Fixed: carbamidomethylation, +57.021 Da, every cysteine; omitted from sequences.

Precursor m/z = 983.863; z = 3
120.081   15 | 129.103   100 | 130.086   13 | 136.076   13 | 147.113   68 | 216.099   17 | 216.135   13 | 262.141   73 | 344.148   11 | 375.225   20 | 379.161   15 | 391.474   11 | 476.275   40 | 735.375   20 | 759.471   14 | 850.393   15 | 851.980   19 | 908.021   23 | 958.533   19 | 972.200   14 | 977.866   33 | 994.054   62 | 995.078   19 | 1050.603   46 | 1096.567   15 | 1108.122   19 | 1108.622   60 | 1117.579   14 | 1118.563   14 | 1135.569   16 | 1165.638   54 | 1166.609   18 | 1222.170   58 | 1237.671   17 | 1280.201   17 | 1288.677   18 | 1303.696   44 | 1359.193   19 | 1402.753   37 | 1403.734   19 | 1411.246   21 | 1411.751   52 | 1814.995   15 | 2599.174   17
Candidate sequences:
1. KSQYLDDIATLTGGTVIREELGLTLDK [99%]
Molecular formula: C129H217N33O45
Calculated mass: 2948.5706 Da
Backbone bonds with an ion: 15 of 26
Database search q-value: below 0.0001
Protein match: RuBisCO large subunit-binding protein subunit beta, chloroplastic (LOC101253117, A0A3Q7ECG0)
Protein positions: 338-364
Residues the ladder does not order: L11-E20, L21-L23
Peak assignments: 129.103 -> y1-18, 262.141 -> y2, 147.113 -> y1, 994.054 -> y19^2, 1222.170 -> y23^2, 1165.638 -> y22^2, 1411.751 -> y26^2+i, 1050.603 -> y20^2, 1303.696 -> y24^2, 476.275 -> y4, 1402.753 -> y26-17^2, 977.866 -> precursor-18^3, 908.021 -> y17^2, 1411.246 -> y26^2, 375.225 -> y3, 735.375 -> b6, 1108.122 -> y21^2, 1359.193 -> y25-17^2, 958.533 -> y18^2, 216.099 -> int. SQ, 1237.671 -> b23^2, 1135.569 -> b10, 1814.995 -> y17, 379.161 -> int. SQY, 850.393 -> b7, 759.471 -> y7, 216.135 -> b2, 136.076 -> immonium Y, 130.086 -> y1-17, 344.148 -> int. LDD

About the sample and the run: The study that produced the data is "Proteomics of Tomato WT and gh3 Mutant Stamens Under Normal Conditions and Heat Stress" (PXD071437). The sample is from Solanum lycopersicum. Conditions of this sample: strain: Micro-Tom; material: stamens from 10 mm floral buds. Proteins were proteolysed with trypsin. Instrument = Q Exactive.